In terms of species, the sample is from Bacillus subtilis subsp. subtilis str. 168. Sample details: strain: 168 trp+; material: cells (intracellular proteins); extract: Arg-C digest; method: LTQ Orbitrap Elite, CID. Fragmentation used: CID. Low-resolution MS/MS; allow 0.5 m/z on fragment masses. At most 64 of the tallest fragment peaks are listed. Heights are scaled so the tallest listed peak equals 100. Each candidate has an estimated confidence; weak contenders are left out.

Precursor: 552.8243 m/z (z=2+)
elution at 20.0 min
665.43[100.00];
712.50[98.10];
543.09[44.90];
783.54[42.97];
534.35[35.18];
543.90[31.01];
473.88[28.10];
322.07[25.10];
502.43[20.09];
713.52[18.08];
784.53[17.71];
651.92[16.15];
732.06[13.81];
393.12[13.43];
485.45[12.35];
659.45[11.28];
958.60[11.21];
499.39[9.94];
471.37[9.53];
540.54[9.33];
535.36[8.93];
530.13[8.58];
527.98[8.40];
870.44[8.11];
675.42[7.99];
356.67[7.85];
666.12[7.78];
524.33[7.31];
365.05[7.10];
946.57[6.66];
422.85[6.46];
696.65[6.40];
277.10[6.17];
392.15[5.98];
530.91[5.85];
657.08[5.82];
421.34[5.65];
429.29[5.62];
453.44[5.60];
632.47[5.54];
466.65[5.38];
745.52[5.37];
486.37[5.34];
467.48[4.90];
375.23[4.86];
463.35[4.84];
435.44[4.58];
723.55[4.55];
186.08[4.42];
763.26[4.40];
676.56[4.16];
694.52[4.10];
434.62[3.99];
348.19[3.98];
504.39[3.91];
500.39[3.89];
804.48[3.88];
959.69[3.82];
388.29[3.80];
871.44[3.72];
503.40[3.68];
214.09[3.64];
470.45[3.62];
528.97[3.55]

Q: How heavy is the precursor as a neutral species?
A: Mass (neutral) 1103.634 Da, computed as (m/z − 1.00728) × 2.

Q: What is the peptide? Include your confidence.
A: TGYAPNLKIK
Conf.: secure, 99%
Next best: n/a

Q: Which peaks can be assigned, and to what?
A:
ion	m/z
y3	388.29
y6	712.50
y7	783.54
y8	946.57
y8++	473.88
y9++	502.43
b3	322.07
b4	393.12
b9	958.60
y6-H2O	694.52
b4-H2O	375.23
y6 isotope	713.52
y7 isotope	784.53
b9 isotope	959.69

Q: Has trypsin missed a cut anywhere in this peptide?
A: 1 missed: after K8.

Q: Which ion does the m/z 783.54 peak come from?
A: mz=783.54; ion=y7; description=the last 7 residues (APNLKIK), charge 1+

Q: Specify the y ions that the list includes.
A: y3, y6, y7, y8 and y9.

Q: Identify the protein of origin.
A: Uncharacterized membrane protein YmfM (ymfM, O31771), residues 248 to 257 (not unique: other genes encoding it, 1).